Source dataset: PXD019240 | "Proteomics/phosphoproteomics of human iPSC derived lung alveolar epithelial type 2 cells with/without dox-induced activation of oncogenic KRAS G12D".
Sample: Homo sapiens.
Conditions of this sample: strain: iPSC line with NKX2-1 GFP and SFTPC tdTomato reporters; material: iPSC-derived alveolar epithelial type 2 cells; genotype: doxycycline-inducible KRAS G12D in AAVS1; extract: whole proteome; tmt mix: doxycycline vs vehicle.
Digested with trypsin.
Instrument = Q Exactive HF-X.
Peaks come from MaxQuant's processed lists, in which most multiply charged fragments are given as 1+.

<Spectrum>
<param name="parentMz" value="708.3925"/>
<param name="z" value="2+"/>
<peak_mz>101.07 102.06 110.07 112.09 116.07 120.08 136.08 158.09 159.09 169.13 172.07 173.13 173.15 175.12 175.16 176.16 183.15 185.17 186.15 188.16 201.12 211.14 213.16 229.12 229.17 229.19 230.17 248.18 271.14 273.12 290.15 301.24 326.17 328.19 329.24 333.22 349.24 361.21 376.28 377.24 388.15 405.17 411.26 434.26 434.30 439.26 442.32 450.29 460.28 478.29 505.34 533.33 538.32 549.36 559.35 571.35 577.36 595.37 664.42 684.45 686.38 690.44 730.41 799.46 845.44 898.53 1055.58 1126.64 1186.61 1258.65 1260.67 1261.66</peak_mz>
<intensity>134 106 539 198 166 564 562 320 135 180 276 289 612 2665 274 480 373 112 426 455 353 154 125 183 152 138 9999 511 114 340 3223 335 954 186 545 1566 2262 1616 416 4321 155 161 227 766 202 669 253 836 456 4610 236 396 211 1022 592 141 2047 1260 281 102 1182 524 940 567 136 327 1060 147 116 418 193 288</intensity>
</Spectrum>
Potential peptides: {"(+229.16)-MPIDLVIDDR": "99%"}
PTMs: a TMT 6/10/11-plex tag on the N-terminus
Molecular formula: C59[13C]4H107N14[15N]O19S
Theoretical neutral mass: 1414.7693 Da
Explained intensity: 47%
Cleavages seen: 8 of 9
From protein: Homeobox protein Meis1 (MEIS1, O00470)
Taxon: Homo sapiens
Ions assigned:
* 230.17 = whole tag
* 290.15 = y2
* 175.12 = y1
* 361.21 = b1
* 333.22 = a1
* 686.38 = b4
* 1055.58 = y9
* 326.17 = internal PID
* 730.41 = y6
* 439.26 = internal PIDL
* 799.46 = b5
* 273.12 = y2-NH3
* 898.53 = b6
* 158.09 = y1-NH3
* 538.32 = internal PIDLV
* 112.09 = Imm-R-NH3
* 328.19 = internal DLV
* 405.17 = y3
* 388.15 = y3-NH3
* 1126.64 = b8
* 571.35 = b3
* 845.44 = y7